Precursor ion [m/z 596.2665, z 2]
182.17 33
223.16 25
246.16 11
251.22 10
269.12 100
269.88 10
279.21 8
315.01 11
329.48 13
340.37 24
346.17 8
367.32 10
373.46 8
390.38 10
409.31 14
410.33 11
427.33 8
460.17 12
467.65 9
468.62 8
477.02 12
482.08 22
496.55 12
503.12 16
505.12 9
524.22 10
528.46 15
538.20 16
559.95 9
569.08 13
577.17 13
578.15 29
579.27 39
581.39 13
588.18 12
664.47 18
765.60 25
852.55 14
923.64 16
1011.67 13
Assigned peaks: 269.12 y2, 182.17 y1, 765.60 b8, 340.37 y3, 664.47 b7, 923.64 b10, 528.46 y5, 852.55 b9, 409.31 b4, 581.39 y6-H2O, 427.33 y4
Best match: SPSHSPATSASY (0.99)
Precursor mass error: -1.6 ppm
Explained intensity: 42%
Cleavages seen: 6 of 11
From protein: Alpha-N-acetylgalactosaminide alpha-2,6-sialyltransferase 2 (St6galnac2, C0J8I2)
Position in protein: 122-133
Cleavage: one end was not made by the enzyme
Residues whose order the peaks leave open: S1-H4, S5-A7

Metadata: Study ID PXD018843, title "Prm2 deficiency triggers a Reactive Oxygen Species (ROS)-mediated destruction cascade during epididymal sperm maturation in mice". Sample origin: Mus musculus. For digestion, trypsin was used. Instrument = LTQ Orbitrap Elite; fragmentation = CID. Expect fragment mass errors of up to 0.5 m/z.